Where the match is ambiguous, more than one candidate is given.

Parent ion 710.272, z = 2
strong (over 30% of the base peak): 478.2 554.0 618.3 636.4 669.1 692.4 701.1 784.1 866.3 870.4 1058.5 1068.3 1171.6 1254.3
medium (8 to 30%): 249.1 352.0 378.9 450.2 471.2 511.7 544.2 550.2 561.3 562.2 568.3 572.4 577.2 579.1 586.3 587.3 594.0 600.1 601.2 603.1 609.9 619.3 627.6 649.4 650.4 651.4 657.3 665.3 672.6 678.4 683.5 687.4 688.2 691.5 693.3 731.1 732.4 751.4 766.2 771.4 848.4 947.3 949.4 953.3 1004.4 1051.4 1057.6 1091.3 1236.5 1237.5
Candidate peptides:
1. TLNSGYDDSDWM[Oxidation], probability 99%
PTMs: oxidation on M12
Chemical formula: C59H82N14O25S
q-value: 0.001
Peptide ends: one end was not made by the enzyme
Residues the ladder does not order: T1-N3
Interpreted peaks:
| m/z | ion |
|---|---|
| 352.0 | y2 |
| 554.0 | y4 |
| 636.4 | b6 |
| 669.1 | y5 |
| 701.1 | precursor-H2O^2+ |
| 751.4 | b7 |
| 766.2 | y6-H2O |
| 784.1 | y6 |
| 866.3 | b8 |
| 947.3 | y7 |
| 953.3 | b9 |
| 1004.4 | y8 |
| 1068.3 | b10 |
| 1091.3 | y9 |
| 1236.5 | b11-H2O |
| 1254.3 | b11 |

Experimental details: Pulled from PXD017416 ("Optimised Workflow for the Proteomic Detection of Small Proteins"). The protein sample was treated with trypsin for digestion. The method of fragmentation was CID. Expect fragment mass errors of up to 0.5 m/z.